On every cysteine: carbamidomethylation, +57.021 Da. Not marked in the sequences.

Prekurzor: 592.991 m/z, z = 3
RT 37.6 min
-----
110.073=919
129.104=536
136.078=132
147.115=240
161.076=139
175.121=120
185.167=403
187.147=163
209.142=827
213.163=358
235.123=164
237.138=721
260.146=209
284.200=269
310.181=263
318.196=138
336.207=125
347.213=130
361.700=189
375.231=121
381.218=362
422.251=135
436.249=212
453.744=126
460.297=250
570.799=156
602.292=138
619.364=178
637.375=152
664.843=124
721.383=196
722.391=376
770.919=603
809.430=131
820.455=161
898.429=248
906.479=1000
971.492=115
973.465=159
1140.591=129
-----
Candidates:
- HVVITSPHPSPLSSYR - confident, 99%
Mods: none
Elemental formula: C80H125N23O23
Cleavages seen: 9 of 15
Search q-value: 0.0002
Stretches of unproven order: T5-S6, P7-H8, P11-Y15
Assigned peaks: y8 (906.48) | H immonium (110.07) | a2 (209.14) | b2 (237.14) | y14++ (770.92) | VI-CO internal (185.17) | y6 (722.39) | VI internal (213.16) | b8++ (436.25) | y13++ (721.38) | y6++ (361.70) | b6-H2O (619.36) | PH internal (235.12) | y15++ (820.46) | y10++ (570.80) | b6 (637.38) | b3-H2O (318.20) | Y immonium (136.08) | y7 (809.43) | y10 (1140.59) | y8++ (453.74) | b3 (336.21) | y12++ (664.84) | y1 (175.12)

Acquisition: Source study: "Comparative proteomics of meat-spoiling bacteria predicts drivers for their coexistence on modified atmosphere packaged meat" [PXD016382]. Sample details: material: bacterial cells; medium: meat simulation medium; time: exponential growth phase. Enzymatic digestion was performed using trypsin. Note that the data were acquired on Q Exactive HF-X with HCD fragmentation.